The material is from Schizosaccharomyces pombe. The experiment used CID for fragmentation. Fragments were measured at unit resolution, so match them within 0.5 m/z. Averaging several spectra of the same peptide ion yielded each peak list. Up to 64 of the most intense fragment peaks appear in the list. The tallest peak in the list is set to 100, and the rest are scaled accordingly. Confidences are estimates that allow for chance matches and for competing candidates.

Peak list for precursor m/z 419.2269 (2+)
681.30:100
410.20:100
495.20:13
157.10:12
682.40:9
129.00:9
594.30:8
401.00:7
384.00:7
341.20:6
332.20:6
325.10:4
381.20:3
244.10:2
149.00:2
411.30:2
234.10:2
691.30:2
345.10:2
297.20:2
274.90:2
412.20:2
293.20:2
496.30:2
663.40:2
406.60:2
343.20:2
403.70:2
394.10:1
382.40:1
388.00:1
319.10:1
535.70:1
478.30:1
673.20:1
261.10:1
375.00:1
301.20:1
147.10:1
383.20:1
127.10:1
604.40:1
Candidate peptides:
1. GVSVNFSK (0.99)
Modifications: none | Formula: C37H60N10O12 | Calculated mass: 836.4392 Da | Explained intensity: 84% | Backbone bonds with an ion: 5 of 7 | Protein match: Cell wall protein ecm33 (ecm33, O13960) | Position in protein: 193-200
Explained peaks: 234.10 [y2], 381.20 [y3], 495.20 [y4], 594.30 [y5], 681.30 [y6], 341.20 [y6^2], 157.10 [b2], 244.10 [b3], 332.20 [y6-H2O^2], 325.10 [b4-H2O], 129.00 [a2 or y1-H2O], 410.20 [p-H2O^2], 496.30 [y4 M+1], 682.40 [y6 M+1]